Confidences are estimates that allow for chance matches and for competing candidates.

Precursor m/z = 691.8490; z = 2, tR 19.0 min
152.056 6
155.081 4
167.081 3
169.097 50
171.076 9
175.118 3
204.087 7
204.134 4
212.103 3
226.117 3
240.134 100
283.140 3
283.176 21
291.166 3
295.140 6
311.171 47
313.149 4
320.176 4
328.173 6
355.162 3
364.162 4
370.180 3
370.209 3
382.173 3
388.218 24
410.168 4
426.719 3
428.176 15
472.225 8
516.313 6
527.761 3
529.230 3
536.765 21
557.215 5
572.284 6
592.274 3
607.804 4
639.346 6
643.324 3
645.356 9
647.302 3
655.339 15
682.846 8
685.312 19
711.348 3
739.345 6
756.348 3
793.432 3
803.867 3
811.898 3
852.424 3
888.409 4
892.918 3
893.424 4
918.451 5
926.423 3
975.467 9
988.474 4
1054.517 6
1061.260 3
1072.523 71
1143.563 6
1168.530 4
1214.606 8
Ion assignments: 204.13 [y2+ +GK] | 291.17 [y3+ +S] | 388.22 [y4+ +P] | 516.31 [y5+ +K] | 645.36 [y6+ +E] | 918.45 [y9+ +GTD] | 975.47 [y10+ +G] | 1072.52 [y11+ +P] | 536.77 [y11++] | 1143.56 [y12+ +A] | 572.28 [y12++] | 1214.61 [y13+ +A] | 607.80 [y13++] | 643.32 [y14++ +A] | 169.10 [b2+ +PA] | 240.13 [b3+ +A] | 311.17 [b4+ +A] | 370.21 [y4-H2O+] | 1054.52 [y11-H2O+] | 527.76 [y11-H2O++] | 283.18 [a4+] | 682.85 [prec-H2O++] | 155.08 [int(PG)] | 212.10 [int(PGG)] | 226.12 [int(APG)] | 283.14 [int(APGG)] | 313.15 [int(PGGT)] | 428.18 [int(PGGTD)] | 557.22 [int(PGGTDE)]
Ranking:
1. PAAAPGGTDEKPSGK | near certain
Molecular formula: C58H95N17O22 | Monoisotopic mass: 1381.6838 Da | Precursor mass error: -0.2 ppm | Precursor neutral mass: 1381.683 Da | Cleavage: one end was not made by the enzyme | Order taken from the database: G7-D9, G14-K15

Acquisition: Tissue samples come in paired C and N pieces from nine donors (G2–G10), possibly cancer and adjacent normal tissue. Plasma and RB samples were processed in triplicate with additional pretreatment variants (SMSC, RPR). Protease: trypsin. The data were collected using HCD fragmentation.